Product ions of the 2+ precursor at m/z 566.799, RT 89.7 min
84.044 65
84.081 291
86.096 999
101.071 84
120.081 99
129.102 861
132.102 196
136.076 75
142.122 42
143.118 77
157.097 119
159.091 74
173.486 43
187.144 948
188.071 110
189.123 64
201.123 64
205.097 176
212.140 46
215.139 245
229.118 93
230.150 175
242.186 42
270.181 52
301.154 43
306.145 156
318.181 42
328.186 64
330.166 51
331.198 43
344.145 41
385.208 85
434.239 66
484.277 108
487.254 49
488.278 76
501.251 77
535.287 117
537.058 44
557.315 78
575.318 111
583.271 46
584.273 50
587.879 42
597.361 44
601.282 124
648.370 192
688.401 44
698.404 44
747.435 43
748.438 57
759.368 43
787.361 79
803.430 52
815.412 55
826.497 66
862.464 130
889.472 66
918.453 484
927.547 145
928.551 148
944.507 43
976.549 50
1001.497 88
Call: TLDDIKEWL
Confidence: 99%
Mods: none | Explained intensity: 48% | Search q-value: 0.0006 | Neutral mass: 1131.583 Da | Order not fixed by the main ion series: T1-L2, K6-E7
Ions assigned: 132.102 [y1], 318.181 [y2], 575.318 [y4], 688.401 [y5], 803.430 [y6], 918.453 [y7], 215.139 [b2], 330.166 [b3], 815.412 [b7], 1001.497 [b8], 501.251 [b8(2+)], 187.144 [a2], 201.123 [internal LD-CO], 229.118 [internal LD], 242.186 [internal IK], 344.145 [internal LDD], 84.044 [immonium E-H2O], 84.081 [immonium K-NH3], 86.096 [immonium L/I], 159.091 [immonium W]
Probable co-eluting peptide: GVIDVITKTW, 2+, precursor 566.33. Ions: 157.097 [b2], 205.097 [y1], 270.181 [b3], 306.145 [y2], 385.208 [b4], 434.239 [y3], 484.277 [b5], 535.287 [y4], 597.361 [b6], 648.370 [y5], 698.404 [b7], 747.435 [y6], 826.497 [b8], 862.464 [y7], 927.547 [b9]

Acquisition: Taxonomy: Homo sapiens. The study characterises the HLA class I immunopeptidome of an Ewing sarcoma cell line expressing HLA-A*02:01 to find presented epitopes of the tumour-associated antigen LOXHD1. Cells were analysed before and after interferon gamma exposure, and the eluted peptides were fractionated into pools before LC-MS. Conditions of this sample: run type: fraction series; strain: SK-N-MC expressing HLA-A*02:01; material: cells; health: Ewing sarcoma; treatment: interferon gamma; dose: 100 IU/mL; time: 24 h; extract: HLA class I peptides (bb7.2 immunoprecipitation); fraction: 1. The samples were not digested with a protease. Fragment spectra were generated by HCD and measured on Orbitrap Fusion.